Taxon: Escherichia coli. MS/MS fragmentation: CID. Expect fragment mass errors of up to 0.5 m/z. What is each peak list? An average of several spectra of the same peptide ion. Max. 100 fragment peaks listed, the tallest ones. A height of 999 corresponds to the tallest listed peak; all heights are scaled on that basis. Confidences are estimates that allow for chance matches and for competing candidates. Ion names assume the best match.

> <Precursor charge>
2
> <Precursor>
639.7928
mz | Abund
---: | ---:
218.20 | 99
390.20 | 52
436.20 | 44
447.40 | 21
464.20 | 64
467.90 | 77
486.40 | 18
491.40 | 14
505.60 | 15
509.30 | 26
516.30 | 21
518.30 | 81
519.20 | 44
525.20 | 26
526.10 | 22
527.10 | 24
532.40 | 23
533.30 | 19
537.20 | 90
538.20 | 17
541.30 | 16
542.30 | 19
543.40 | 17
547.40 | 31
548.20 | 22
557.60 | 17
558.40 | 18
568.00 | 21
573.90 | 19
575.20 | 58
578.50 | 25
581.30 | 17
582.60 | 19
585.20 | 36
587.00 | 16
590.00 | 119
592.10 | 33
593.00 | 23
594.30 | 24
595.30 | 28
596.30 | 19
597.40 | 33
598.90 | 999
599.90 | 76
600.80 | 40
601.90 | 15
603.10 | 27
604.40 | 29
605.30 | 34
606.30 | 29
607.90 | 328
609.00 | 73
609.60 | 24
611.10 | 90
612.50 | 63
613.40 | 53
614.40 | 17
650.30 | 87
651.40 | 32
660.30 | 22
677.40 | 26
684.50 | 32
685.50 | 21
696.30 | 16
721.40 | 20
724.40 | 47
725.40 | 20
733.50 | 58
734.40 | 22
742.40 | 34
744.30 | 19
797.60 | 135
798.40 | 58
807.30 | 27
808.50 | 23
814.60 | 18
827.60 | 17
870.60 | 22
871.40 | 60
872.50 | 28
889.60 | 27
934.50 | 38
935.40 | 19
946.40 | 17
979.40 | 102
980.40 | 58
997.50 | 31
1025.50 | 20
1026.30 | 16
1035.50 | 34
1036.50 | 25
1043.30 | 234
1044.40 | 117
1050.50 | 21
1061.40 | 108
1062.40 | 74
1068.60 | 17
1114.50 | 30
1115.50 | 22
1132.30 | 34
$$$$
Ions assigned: 218.20 (y2+), 390.20 (y4+), 464.20 (b4-H2O+), 518.30 (y9++), 537.20 (y5+), 538.20 (y5+ isotope), 611.10 (b5-H2O+), 650.30 (y6+), 651.40 (y6+ isotope), 742.40 (b6+), 871.40 (b7-H2O+), 872.50 (b7-H2O+ isotope), 934.50 (y8+), 935.40 (y8+ isotope), 946.40 (b8+), 1035.50 (y9+), 1036.50 (y9+ isotope), 1043.30 (b9-H2O+), 1061.40 (b9+), 1062.40 (b9+ isotope), 1114.50 (b10-H2O+)
Peptide: ENTHM(+15.99)LFGDAK (0.99)
Chemical formula: C54H83N15O19S
Intensity explained: 25%
Backbone bonds with an ion: 7 of 10
From protein: NAD(P) transhydrogenase subunit beta (pntB, P0AB67)